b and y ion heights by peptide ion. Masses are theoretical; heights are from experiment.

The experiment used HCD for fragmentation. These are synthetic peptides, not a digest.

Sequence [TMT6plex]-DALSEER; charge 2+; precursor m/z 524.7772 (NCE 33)
[175.119,0.470] <y1>
[304.162,1.000] <y2>
[345.197,0.170] <b1>
[416.234,0.080] <b2>
[433.204,0.020] <y3>
[520.236,0.040] <y4>
[529.318,0.210] <b3>
[616.350,0.180] <b4>
[633.320,0.030] <y5>
[704.357,0.210] <y6>
[745.393,0.670] <b5>
[874.436,0.260] <b6>

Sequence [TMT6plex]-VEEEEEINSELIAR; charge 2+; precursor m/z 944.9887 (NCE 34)
[175.119,0.833] <y1>
[246.156,0.167] <y2>
[329.239,0.833] <b1>
[458.281,0.667] <b2>
[472.324,0.500] <y4>
[587.324,0.500] <b3>
[688.399,0.333] <y6>
[716.366,0.333] <b4>
[802.442,0.333] <y7>
[845.409,0.500] <b5>
[915.526,0.500] <y8>
[974.452,1.000] <b6>
[1044.568,0.333] <y9>
[1087.536,0.500] <b7>
[1173.611,0.333] <y10>
[1201.579,0.167] <b8>
[1302.654,0.333] <y11>
[1417.653,0.333] <b10>
[1431.696,0.333] <y12>
[1560.739,0.500] <y13>

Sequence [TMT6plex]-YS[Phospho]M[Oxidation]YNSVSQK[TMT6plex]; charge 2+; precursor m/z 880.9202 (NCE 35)
[376.276,0.860] <y1>
[393.234,0.850] <b1>
[504.334,0.440] <y2>
[560.232,0.110] <b2>
[591.366,1.000] <y3>
[690.435,0.280] <y4>
[777.467,0.350] <y5>
[891.510,0.270] <y6>
[1054.573,0.190] <y7>